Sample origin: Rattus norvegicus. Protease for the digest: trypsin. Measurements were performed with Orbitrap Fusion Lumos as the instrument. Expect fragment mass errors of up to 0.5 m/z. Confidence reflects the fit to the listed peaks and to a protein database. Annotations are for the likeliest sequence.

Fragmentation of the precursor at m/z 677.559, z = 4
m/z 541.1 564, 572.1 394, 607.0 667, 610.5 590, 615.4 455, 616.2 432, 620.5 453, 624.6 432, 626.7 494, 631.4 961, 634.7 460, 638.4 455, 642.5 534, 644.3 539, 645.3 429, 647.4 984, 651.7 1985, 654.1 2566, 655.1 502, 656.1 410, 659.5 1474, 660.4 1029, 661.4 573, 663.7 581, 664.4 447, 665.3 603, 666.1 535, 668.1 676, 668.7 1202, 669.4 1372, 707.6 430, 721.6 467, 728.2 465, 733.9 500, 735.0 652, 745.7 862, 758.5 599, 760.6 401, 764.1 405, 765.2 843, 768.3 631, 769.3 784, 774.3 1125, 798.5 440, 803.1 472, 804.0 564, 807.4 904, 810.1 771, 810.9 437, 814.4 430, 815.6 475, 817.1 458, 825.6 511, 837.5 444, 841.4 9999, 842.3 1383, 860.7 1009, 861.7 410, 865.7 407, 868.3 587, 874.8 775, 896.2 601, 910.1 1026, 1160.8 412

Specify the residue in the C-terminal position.
Residue: serine (S).

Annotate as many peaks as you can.
910.1 [y16(2+)]; 774.3 [y21(3+)]; 860.7 [y24(3+)]

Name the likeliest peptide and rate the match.
KMGAPESGMAEYLFDKHTLGHGDES
How sure: 0.99